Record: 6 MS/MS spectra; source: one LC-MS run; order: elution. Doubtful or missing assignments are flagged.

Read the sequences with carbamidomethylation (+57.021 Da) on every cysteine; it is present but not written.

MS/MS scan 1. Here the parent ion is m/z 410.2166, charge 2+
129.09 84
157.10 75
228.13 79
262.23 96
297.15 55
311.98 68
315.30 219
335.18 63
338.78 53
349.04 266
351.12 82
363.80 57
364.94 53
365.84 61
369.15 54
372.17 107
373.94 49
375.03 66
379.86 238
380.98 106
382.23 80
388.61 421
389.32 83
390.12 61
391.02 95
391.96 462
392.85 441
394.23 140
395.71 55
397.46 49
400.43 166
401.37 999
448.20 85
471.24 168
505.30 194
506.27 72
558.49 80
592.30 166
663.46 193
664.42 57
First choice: [Carbamyl]-LASGVSSR 90%
Modifications: carbamylation on the N-terminus
Molecular formula: C32H58N12O13
Explained intensity: 47%
Bond coverage: 6 of 7
Ion assignments:
* 262.23 = y2
* 349.04 = y3
* 448.20 = y4
* 505.30 = y5
* 592.30 = y6
* 663.46 = y7
* 228.13 = b2
* 315.30 = b3
* 372.17 = b4
* 471.24 = b5
* 297.15 = b3-H2O
* 129.09 = a1
* 401.37 = prec-H2O(2+)
* 506.27 = y5 M+1
* 664.42 = y7 M+1

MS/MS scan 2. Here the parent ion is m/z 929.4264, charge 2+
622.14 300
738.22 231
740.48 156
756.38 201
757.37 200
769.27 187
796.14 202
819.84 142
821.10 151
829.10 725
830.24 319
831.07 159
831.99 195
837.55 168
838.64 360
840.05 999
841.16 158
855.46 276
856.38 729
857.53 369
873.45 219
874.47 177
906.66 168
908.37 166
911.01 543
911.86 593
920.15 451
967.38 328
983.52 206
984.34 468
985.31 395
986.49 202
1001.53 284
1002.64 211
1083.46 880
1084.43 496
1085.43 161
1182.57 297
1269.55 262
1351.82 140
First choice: VTQGTTSVVQSFN[Deamidated]RGDC via the M+1 peak 90%
Modifications: deamidation on N13
Molecular formula: C75H121N23O30S
Explained intensity: 59%
Bond coverage: 9 of 16
Ion assignments:
* 622.14 = y5
* 769.27 = y6
* 856.38 = y7
* 984.34 = y8
* 1083.46 = y9
* 1182.57 = y10
* 1269.55 = y11
* 829.10 = y15(2+)
* 873.45 = b9
* 1001.53 = b10
* 840.05 = b16(2+)
* 756.38 = b8-H2O
* 855.46 = b9-H2O
* 983.52 = b10-H2O
* 920.15 = prec-H2O(2+)
* 857.53 = y7 M+1
* 1002.64 = b10 M+1
* 1084.43 = y9 M+1

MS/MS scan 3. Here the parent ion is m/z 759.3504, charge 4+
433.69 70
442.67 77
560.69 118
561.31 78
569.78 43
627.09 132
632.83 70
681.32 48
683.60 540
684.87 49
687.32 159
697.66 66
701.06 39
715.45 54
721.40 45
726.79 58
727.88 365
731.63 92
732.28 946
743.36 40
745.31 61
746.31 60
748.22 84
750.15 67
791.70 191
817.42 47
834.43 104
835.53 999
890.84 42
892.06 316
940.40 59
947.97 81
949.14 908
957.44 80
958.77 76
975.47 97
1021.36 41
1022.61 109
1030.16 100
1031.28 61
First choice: TPQNSADCTYNLSSTLTLTSTQ[Deamidated]YN[Deamidated]SHK 65%; else TPQNSADCTYNLSSTLTLTSTQYN[Deamidated]SHK via the M+1 peak 5%
The extra dalton could be deamidation or an isotope peak.
Ion assignments for the first candidate:
* 748.22 = y13(2+)
* 791.70 = y14(2+)
* 835.53 = y15(2+)
* 892.06 = y16(2+)
* 949.14 = y17(2+)
* 687.32 = y18(3+)
* 975.47 = b9
* 726.79 = b13(2+)
* 957.44 = b9-H2O
* 627.09 = y17-H2O(3+) or b11(2+)

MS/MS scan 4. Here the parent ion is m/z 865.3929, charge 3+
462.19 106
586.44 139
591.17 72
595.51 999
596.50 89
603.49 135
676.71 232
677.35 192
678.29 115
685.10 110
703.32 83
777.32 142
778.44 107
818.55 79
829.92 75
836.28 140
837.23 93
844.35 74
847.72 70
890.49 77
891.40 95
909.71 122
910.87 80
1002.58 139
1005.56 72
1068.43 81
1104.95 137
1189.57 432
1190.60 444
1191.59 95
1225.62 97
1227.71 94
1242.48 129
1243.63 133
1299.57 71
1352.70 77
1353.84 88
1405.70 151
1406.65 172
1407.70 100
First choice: unknown

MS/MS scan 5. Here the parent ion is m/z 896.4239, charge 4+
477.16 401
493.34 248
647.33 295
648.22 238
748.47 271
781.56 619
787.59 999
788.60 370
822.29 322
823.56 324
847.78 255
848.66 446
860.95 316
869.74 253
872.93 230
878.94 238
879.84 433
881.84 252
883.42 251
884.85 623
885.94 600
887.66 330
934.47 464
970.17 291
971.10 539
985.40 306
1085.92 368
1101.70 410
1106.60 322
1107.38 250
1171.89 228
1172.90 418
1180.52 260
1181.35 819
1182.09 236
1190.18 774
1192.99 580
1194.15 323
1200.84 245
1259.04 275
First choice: not identified

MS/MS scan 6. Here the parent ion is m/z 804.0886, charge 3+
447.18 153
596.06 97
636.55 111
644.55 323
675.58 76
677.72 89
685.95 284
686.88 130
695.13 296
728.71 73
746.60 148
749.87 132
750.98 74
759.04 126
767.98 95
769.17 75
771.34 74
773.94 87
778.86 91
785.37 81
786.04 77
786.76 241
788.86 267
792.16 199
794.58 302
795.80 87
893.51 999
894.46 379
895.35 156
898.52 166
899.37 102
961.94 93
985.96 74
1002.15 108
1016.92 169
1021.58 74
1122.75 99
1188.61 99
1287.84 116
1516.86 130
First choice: LLDFGSLSNLQVTQPTVGMNFK via the M+1 peak 90%
Modifications: none
Molecular formula: C108H173N27O33S
Explained intensity: 59%
Bond coverage: 7 of 21
Source protein: Small ribosomal subunit protein eS17 (Rps17, P63276)
Ion assignments:
* 893.51 = y8
* 447.18 = y8(2+)
* 1021.58 = y9
* 1122.75 = y10
* 675.58 = y12(2+)
* 788.86 = y14(2+)
* 746.60 = b7
* 1188.61 = b11
* 1287.84 = b12
* 644.55 = b12(2+)
* 695.13 = b13(2+)
* 1516.86 = b14
* 759.04 = b14(2+)
* 685.95 = b13-H2O(2+)
* 749.87 = b14-H2O(2+)
* 898.52 = b17-H2O(2+)
* 894.46 = y8 M+1

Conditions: The sample was taken from Mus musculus. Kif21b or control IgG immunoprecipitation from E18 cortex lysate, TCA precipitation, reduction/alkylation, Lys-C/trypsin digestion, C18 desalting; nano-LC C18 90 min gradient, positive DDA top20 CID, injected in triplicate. The protease here was trypsin. Mass spectrometer: Orbitrap Exploris 480. Fragmentation method: CID. Fragment masses are of low resolution, good to about 0.5 m/z.